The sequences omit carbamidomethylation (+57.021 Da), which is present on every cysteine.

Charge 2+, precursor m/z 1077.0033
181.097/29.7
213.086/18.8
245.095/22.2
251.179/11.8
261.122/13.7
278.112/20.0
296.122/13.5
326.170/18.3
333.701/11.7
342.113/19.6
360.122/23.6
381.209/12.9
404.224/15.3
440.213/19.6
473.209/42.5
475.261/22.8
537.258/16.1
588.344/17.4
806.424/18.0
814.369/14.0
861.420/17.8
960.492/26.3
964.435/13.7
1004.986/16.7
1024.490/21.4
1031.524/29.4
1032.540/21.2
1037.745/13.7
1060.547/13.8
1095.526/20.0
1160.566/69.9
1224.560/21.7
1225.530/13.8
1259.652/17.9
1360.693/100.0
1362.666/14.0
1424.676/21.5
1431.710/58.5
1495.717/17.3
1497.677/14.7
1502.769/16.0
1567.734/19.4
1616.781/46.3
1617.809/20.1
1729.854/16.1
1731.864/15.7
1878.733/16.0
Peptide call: M(ox)PDLNAASLESAMSMIAGTAR (confidence 60%) / MP(ox)DLNAASLESAMSMIAGTAR (confidence 40%)
Labelled peaks under the best match: 181.097 = b2-64, 245.095 = b2, 296.122 = b3-64, 326.170 = int. PDL, 342.113 = b3-18, 360.122 = b3, 404.224 = y4, 440.213 = int. PDLN, 473.209 = b4, 475.261 = y5, 588.344 = y6, 806.424 = y8, 1095.526 = y11, 1224.560 = y12, 1424.676 = y14, 1495.717 = y15

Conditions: Experimental condition: organism: human gut metagenome; material: feces; clinical group: idiopathic REM sleep behaviour disorder. Digestion: trypsin. The peptides were measured on Q Exactive HF.